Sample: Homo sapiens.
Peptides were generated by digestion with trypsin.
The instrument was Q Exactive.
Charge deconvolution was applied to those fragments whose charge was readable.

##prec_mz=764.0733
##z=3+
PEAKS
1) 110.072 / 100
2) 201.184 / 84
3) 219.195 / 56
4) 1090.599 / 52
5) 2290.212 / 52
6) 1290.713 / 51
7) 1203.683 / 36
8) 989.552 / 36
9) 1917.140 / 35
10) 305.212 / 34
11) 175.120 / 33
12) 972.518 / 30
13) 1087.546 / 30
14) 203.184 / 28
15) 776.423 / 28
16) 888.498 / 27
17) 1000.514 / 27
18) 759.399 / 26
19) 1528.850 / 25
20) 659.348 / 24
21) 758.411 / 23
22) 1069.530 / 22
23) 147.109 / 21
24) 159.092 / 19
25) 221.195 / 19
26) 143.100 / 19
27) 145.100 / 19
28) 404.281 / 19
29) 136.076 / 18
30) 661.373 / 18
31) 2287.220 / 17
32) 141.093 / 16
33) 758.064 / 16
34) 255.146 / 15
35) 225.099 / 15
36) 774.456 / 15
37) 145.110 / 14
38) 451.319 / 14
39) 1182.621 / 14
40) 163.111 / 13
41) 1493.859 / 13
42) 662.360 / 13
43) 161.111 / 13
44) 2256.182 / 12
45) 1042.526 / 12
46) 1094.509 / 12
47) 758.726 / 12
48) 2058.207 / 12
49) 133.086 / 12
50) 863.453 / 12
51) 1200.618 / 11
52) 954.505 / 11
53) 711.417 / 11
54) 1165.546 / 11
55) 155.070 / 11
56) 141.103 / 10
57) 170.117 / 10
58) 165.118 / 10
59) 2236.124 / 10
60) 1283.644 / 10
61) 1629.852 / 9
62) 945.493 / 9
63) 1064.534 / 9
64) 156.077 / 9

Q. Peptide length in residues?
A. 17 residues long.

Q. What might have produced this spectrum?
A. NNK(itraq8)DSHSLTTNIMEILR
Reliability: 0.99

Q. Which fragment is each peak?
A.
m/z 110.07: Imm-H
m/z 175.12: y1
m/z 225.10: int. SH
m/z 305.21: intact tag
m/z 661.37: y5
m/z 758.41: precursor-NH3 3+
m/z 759.40: b4-NH3
m/z 774.46: y6
m/z 776.42: b4
m/z 863.45: b5
m/z 888.50: y7
m/z 972.52: y8-NH3
m/z 989.55: y8
m/z 1000.51: b6
m/z 1069.53: b7-H2O
m/z 1087.55: b7
m/z 1090.60: y9
m/z 1182.62: b8-H2O
m/z 1203.68: y10
m/z 1290.71: y11
m/z 1629.85: b12
m/z 2290.21: precursor

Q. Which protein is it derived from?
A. Fibrinogen alpha chain (FGA, P02671), residues 98 to 114.

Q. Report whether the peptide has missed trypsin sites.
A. Missed after K3; count 1.